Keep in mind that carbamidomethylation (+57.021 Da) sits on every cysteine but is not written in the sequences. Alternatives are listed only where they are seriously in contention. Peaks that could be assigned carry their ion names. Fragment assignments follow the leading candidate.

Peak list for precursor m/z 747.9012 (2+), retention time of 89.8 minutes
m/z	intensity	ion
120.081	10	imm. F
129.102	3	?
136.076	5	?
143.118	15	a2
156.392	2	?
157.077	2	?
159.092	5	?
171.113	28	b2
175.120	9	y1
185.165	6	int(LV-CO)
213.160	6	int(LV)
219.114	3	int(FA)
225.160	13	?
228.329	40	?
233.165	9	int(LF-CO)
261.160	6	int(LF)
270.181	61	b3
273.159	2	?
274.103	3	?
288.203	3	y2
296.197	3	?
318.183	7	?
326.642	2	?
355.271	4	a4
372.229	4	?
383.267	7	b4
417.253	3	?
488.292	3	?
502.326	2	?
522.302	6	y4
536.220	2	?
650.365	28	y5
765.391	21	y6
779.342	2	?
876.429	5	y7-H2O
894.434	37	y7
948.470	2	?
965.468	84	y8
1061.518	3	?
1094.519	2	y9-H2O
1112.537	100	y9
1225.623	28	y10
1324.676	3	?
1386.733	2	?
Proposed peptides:
- GLVLFAEDQSFLR (prob. 99%)
Mods: none
Monoisotopic mass: 1493.7878 Da
Precursor mass error: +0.0 ppm
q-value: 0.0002
From protein: Outer membrane protein assembly factor BamD (comL, A0AAX2J545)
Protein positions: 117-129
Organism: Kingella kingae
Measured neutral mass: 1493.788 Da

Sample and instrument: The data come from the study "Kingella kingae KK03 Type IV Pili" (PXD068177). This one is from Kingella kingae PYKK081. Proteomic identification of proteins in purified type IV pili from wild-type Kingella kingae strain KK03, used to find the minor pilins that make up the pilus. A single pilus preparation was analysed; the rest of the study used genetics, adherence, motility and transformation assays. Recorded for this sample: strain: KK03; genotype: wild type; material: purified type IV pili; medium: chocolate agar. The digest was prepared with trypsin. The measurements were made on Orbitrap Exploris 480.